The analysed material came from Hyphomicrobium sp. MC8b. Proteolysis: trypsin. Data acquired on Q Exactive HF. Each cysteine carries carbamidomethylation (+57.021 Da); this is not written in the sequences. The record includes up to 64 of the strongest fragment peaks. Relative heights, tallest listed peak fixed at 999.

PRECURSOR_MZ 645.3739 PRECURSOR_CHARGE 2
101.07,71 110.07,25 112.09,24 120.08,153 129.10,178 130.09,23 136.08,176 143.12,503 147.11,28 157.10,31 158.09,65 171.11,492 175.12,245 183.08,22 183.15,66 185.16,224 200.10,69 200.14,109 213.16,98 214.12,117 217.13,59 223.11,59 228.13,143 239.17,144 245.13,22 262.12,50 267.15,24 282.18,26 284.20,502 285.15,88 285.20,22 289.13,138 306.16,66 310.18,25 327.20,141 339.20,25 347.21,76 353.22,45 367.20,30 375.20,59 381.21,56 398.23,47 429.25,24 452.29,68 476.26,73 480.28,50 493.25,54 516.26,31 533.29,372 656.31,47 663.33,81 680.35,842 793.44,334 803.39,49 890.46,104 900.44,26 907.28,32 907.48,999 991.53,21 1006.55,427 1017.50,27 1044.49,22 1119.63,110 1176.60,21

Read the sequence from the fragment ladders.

The precursor at m/z 645.3739, charge 2+, has a neutral mass of 1288.733 Da.

y fragments, read from the C-terminus, starting with one water and one proton (19.018):
y1 175.12: +156.10 = R
y2 306.16: +131.04 = M
y4 476.26: +170.10 = a gap (could be A + V, or G + L/I, in either order)
y5 533.29: +57.03 = G
y6 680.35: +147.06 = F
y7 793.44: +113.09 = L/I
y8 907.48: +114.04 = N
y9 1006.55: +99.07 = V
y10 1119.63: +113.08 = L/I
Remainder from the last y ion to MH+: 170.11 = a gap (could be A + V, or G + L/I, in either order)

With a proton (1.007) as the starting point, the b ladder from the N-terminus reads:
b2 171.11: +170.10 = a gap (could be A + V, or G + L/I, in either order)
b3 284.20: +113.09 = L/I

These singly charged ions give only part of the sequence: [gap 170.10]LVNLFG[gap 170.10]MR. Any L could be I.

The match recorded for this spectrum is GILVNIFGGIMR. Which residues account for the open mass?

GI accounts for the 170.10 gap (calc. 170.106).
GI accounts for the 170.10 gap (calc. 170.106).
Whole peptide: calculated 1288.733 Da, measured 1288.733.

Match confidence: 0.99
Matched peaks: 175.12 y1, 306.16 y2, 476.26 y4, 533.29 y5, 680.35 y6, 793.44 y7, 907.48 y8, 1006.55 y9, 1119.63 y10, 171.11 b2, 284.20 b3, 158.09 y1-NH3, 289.13 y2-NH3, 516.26 y5-NH3, 663.33 y6-NH3, 890.46 y8-NH3, 480.28 b5-NH3, 143.12 a2, 185.16 LV-CO internal, 200.14 NI-CO internal, 213.16 LV internal, 214.12 VN internal, 228.13 NI internal, 262.12 FGG internal, 327.20 LVN internal, 375.20 NIF internal, 112.09 imm R-NH3, 120.08 imm F